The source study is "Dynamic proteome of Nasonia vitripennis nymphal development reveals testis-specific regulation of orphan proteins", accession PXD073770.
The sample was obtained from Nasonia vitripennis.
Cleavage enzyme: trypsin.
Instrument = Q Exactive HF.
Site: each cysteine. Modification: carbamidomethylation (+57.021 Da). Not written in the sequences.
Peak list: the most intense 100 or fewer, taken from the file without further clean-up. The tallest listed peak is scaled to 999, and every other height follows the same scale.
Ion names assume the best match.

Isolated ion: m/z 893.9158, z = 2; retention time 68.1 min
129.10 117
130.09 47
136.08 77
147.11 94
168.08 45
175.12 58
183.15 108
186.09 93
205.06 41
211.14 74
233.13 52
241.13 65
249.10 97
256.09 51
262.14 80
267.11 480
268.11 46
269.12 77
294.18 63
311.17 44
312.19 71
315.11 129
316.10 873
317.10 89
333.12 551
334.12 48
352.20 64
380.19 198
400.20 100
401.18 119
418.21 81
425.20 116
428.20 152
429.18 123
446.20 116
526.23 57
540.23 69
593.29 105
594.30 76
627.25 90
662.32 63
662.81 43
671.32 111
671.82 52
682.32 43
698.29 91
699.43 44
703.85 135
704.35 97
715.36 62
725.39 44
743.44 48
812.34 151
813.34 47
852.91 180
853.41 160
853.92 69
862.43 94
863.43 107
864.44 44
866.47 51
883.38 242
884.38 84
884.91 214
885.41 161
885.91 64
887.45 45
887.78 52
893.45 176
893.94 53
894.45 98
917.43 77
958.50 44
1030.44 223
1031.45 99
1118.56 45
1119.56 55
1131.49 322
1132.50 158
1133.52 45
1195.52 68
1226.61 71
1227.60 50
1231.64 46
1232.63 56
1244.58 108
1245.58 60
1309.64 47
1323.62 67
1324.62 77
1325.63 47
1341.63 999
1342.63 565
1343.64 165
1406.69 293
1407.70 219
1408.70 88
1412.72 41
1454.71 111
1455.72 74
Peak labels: 147.11 -> y1 +K, 262.14 -> y2 +D, 425.20 -> y3 +Y, 540.23 -> y4 +D, 698.29 -> y6 +AS, 812.34 -> y7 +N, 883.38 -> y8 +A, 1030.44 -> y9 +F, 1131.49 -> y10 +T, 1244.58 -> y11 +L, 1341.63 -> y12 +P, 671.32 -> y12^2, 1454.71 -> y13 +L, 186.09 -> b2 +QG, 333.12 -> b3 +M[+15.9949], 446.20 -> b4 +L, 129.10 -> y1-18, 130.09 -> y1-17, 1323.62 -> y12-18, 662.32 -> y12-18^2, 168.08 -> b2-18, 269.12 -> b3-64, 315.11 -> b3-18, 316.10 -> b3-17, 428.20 -> b4-18, 429.18 -> b4-17, 526.23 -> b5-17, 418.21 -> a4, 884.91 -> prec-18^2, 183.15 -> LP-28 internal, 205.06 -> GM[+15.9949] internal, 211.14 -> LP internal, 294.18 -> PLT-18 internal, 312.19 -> PLT internal, 136.08 -> immonium Y, 317.10 -> b3-17 iso1, 334.12 -> b3 iso1, 662.81 -> y12-18^2 iso1, 671.82 -> y12^2 iso1, 813.34 -> y7 iso1, 884.38 -> y8 iso1, 885.41 -> prec-18^2 iso1, 885.91 -> prec-18^2 iso2, 1031.45 -> y9 iso1, 1132.50 -> y10 iso1, 1245.58 -> y11 iso1, 1324.62 -> y12-18 iso1, 1325.63 -> y12-18 iso2, 1342.63 -> y12 iso1, 1343.64 -> y12 iso2, 1455.72 -> y13 iso1
Interpretation: QGM[+15.9949]LPLTFANASDYDK
Posterior probability: 99%
Also possible: -
Molecular formula: C78H119N19O27S; Calculated monoisotopic mass: 1785.8244 Da; Precursor error: -4.1 ppm; Bonds covered: 13 of 15; Protein: Aconitate hydratase, mitochondrial (A0A7M7IW42); Organism: Nasonia vitripennis; Precursor neutral mass: 1785.817 Da; Order taken from the database: Q1-G2, A11-S12